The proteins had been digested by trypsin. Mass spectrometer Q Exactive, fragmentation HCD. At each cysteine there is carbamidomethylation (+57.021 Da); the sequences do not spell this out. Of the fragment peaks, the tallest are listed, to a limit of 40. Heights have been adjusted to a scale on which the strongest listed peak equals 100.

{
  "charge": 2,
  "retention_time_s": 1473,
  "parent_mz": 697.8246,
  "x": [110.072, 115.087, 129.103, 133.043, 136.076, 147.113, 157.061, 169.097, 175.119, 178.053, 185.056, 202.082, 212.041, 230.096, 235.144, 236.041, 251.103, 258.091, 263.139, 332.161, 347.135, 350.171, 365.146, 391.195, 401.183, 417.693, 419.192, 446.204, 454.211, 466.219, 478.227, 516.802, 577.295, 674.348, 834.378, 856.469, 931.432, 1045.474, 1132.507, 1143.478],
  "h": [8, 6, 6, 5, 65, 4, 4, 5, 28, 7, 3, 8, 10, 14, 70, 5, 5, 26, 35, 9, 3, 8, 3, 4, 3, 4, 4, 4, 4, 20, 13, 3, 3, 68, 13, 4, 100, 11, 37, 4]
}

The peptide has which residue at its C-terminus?
Arginine (R).

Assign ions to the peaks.
175.119 y(1) | 391.195 y(3) | 478.227 y(4) | 577.295 y(5) | 674.348 y(6) | 834.378 y(7) | 417.693 y(7)^2 | 931.432 y(8) | 466.219 y(8)^2 | 1045.474 y(9) | 1132.507 y(10) | 263.139 b(2) | 350.171 b(3) | 332.161 b(3)-H2O | 446.204 b(4)-H2O | 235.144 a(2) | 202.082 internal-SN | 230.096 internal-PC-CO | 251.103 internal-YS | 258.091 internal-PC | 347.135 internal-YSN-H2O | 365.146 internal-YSN | 454.211 internal-PCPV | 133.043 imm C(cam) | 136.076 imm Y

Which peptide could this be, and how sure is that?
VYSNPCPVSTDR
Estimated confidence: 99%

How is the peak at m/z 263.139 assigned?
That peak, m/z 263.139, is b(2): the first 2 residues (VY), charge 1+.

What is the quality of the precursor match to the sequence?
theoretical_mz=697.8221; error=+3.6 ppm.

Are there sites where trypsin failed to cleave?
No.